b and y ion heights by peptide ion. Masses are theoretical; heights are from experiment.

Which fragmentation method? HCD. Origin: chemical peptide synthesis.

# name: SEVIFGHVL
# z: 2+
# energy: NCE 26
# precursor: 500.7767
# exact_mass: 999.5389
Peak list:
Mz: 132.102 | I: 16 | ann: y1
Mz: 217.082 | I: 999 | ann: b2
Mz: 231.170 | I: 11 | ann: y2
Mz: 286.663 | I: 3 | ann: y5^2
Mz: 316.150 | I: 521 | ann: b3
Mz: 343.205 | I: 26 | ann: y6^2
Mz: 368.229 | I: 80 | ann: y3
Mz: 385.695 | I: 9 | ann: b7^2
Mz: 392.739 | I: 46 | ann: y7^2
Mz: 425.251 | I: 185 | ann: y4
Mz: 429.234 | I: 74 | ann: b4
Mz: 435.229 | I: 9 | ann: b8^2
Mz: 457.261 | I: 3 | ann: y8^2
Mz: 572.319 | I: 616 | ann: y5
Mz: 576.303 | I: 11 | ann: b5
Mz: 685.403 | I: 573 | ann: y6
Mz: 770.383 | I: 19 | ann: b7
Mz: 784.472 | I: 462 | ann: y7
Mz: 869.452 | I: 13 | ann: b8
Mz: 913.514 | I: 7 | ann: y8
END

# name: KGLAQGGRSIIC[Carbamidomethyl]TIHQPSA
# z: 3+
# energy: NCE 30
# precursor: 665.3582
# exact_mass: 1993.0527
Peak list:
Mz: 177.087 | I: 161 | ann: y2
Mz: 186.124 | I: 34 | ann: b2
Mz: 274.140 | I: 999 | ann: y3
Mz: 299.208 | I: 31 | ann: b3
Mz: 370.245 | I: 40 | ann: b4
Mz: 384.727 | I: 13 | ann: b8^2
Mz: 402.198 | I: 66 | ann: y4
Mz: 428.243 | I: 12 | ann: b9^2
Mz: 484.785 | I: 35 | ann: b10^2
Mz: 498.303 | I: 15 | ann: b5
Mz: 539.257 | I: 42 | ann: y5
Mz: 541.327 | I: 47 | ann: b11^2
Mz: 621.343 | I: 54 | ann: b12^2
Mz: 671.867 | I: 218 | ann: b13^2
Mz: 728.409 | I: 271 | ann: b14^2
Mz: 748.886 | I: 37 | ann: y14^2
Mz: 753.389 | I: 24 | ann: y7
Mz: 796.938 | I: 660 | ann: b15^2
Mz: 812.915 | I: 35 | ann: y15^2
Mz: 848.433 | I: 66 | ann: y16^2
Mz: 860.967 | I: 659 | ann: b16^2
Mz: 904.975 | I: 29 | ann: y17^2
Mz: 913.420 | I: 16 | ann: y8
Mz: 933.486 | I: 109 | ann: y18^2
Mz: 968.564 | I: 16 | ann: b10
Mz: 1026.504 | I: 12 | ann: y9
Mz: 1081.648 | I: 29 | ann: b11
Mz: 1455.810 | I: 33 | ann: b14
END

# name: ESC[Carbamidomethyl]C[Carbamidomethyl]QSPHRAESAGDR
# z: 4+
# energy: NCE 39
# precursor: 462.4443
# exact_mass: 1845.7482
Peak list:
Mz: 175.119 | I: 755 | ann: y1
Mz: 347.167 | I: 152 | ann: y3
Mz: 431.212 | I: 303 | ann: y8^2
Mz: 499.742 | I: 447 | ann: y9^2
Mz: 505.237 | I: 297 | ann: y5
Mz: 548.268 | I: 999 | ann: y10^2
Mz: 591.784 | I: 717 | ann: y11^2
Mz: 655.813 | I: 209 | ann: y12^2
Mz: 705.316 | I: 241 | ann: y7
Mz: 735.829 | I: 177 | ann: y13^2
END

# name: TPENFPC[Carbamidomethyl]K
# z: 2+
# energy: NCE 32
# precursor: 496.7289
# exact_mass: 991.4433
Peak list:
Mz: 147.113 | I: 107 | ann: y1
Mz: 199.108 | I: 238 | ann: b2
Mz: 307.143 | I: 129 | ann: y2
Mz: 328.150 | I: 35 | ann: b3
Mz: 404.196 | I: 684 | ann: y3
Mz: 442.193 | I: 41 | ann: b4
Mz: 446.205 | I: 999 | ann: y7^2
Mz: 551.265 | I: 159 | ann: y4
Mz: 589.262 | I: 64 | ann: b5
Mz: 665.308 | I: 257 | ann: y5
Mz: 686.314 | I: 8 | ann: b6
Mz: 794.350 | I: 327 | ann: y6
Mz: 846.345 | I: 5 | ann: b7
Mz: 891.403 | I: 129 | ann: y7
END